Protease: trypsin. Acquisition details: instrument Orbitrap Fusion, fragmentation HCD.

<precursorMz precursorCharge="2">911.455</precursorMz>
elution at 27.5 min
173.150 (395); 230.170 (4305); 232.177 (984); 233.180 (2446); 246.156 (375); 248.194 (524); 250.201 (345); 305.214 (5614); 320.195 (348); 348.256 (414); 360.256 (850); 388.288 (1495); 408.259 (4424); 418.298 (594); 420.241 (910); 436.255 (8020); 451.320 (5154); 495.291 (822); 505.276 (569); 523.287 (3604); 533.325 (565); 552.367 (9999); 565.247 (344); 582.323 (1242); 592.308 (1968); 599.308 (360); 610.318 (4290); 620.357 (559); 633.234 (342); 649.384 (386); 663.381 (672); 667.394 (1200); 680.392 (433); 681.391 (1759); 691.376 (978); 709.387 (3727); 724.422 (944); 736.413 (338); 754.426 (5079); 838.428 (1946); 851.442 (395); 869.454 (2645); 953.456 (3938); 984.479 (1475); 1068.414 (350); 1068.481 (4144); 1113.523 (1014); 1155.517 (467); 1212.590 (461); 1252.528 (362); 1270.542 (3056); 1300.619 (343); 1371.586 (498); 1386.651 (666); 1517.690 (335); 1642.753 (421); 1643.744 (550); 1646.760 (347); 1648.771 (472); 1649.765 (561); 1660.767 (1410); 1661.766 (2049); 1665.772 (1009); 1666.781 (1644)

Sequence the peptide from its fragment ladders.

The neutral mass is 1820.895 Da for the 2+ precursor at m/z 911.455.

Starting from water plus a proton (19.018), the y series reads from the C-terminus:
y1 451.320: +432.302 = K(+304.21)
y2 552.367: +101.047 = T
y3 667.394: +115.027 = D
y4 754.426: +87.032 = S
y5 869.454: +115.028 = D
y6 984.479: +115.025 = D
y7 1113.523: +129.044 = E
y8 1212.590: +99.067 = V
y10 1386.651: +174.061 = perhaps S + S
Subtracting the last y ion from MH+: 435.25 = M with the terminal +304.21

b ladder, starting at 1.007 for a proton, read from the N-terminus:
b1 436.255: +435.248 = M with the terminal +304.21
b2 523.287: +87.032 = S
b3 610.318: +87.031 = S
b4 709.387: +99.069 = V
b5 838.428: +129.041 = E
b6 953.456: +115.028 = D
b7 1068.481: +115.025 = D
b8 1155.517: +87.036 = S
b9 1270.542: +115.025 = D
b10 1371.586: +101.044 = T
The last b ion falls 432.31 short of MH+ minus water, which corresponds to K(+304.21)

The peptide in the match is [+304.2071]-MSSVEDDSDTK[+304.2071], at 1820.896 Da by calculation.

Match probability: 99%
What each peak is:
305.214 tag ion
408.259 a1
436.255 b1
451.320 y1
495.291 a2
505.276 b2-H2O
523.287 b2
552.367 y2
582.323 a3
592.308 b3-H2O
610.318 b3
649.384 y3-H2O
667.394 y3
681.391 a4
691.376 b4-H2O
709.387 b4
736.413 y4-H2O
754.426 y4
838.428 b5
851.442 y5-H2O
869.454 y5
953.456 b6
984.479 y6
1068.481 b7
1113.523 y7
1155.517 b8
1212.590 y8
1252.528 b9-H2O
1270.542 b9
1371.586 b10
1386.651 y10